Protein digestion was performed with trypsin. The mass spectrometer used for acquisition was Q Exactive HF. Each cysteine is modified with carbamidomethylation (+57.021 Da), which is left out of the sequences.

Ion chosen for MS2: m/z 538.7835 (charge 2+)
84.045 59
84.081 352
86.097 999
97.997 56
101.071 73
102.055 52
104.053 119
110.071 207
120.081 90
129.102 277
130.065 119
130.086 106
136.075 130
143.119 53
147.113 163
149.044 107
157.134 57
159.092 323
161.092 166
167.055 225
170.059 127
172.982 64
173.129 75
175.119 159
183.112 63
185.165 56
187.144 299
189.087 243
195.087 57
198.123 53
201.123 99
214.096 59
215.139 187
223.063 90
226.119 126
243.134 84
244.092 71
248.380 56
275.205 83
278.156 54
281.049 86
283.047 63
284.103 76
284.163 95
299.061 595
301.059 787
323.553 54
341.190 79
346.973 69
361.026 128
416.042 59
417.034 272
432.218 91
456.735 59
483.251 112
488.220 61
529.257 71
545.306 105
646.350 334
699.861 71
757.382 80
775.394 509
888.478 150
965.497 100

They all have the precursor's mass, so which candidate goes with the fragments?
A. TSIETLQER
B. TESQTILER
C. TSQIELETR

A. Count the b and y ions that match: 7 for A, 1 for B and 3 for C.

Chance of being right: 0.98
Annotation: imm(E-H2O) at 84.045, imm(L/I) at 86.097, imm(Q) at 101.071, imm(E) at 102.055, a2 at 161.092, y1 at 175.119, b2 at 189.087, b3-H2O at 284.163, y3 at 432.218, y4 at 545.306, y5 at 646.350, y6-H2O at 757.382, y6 at 775.394, y7 at 888.478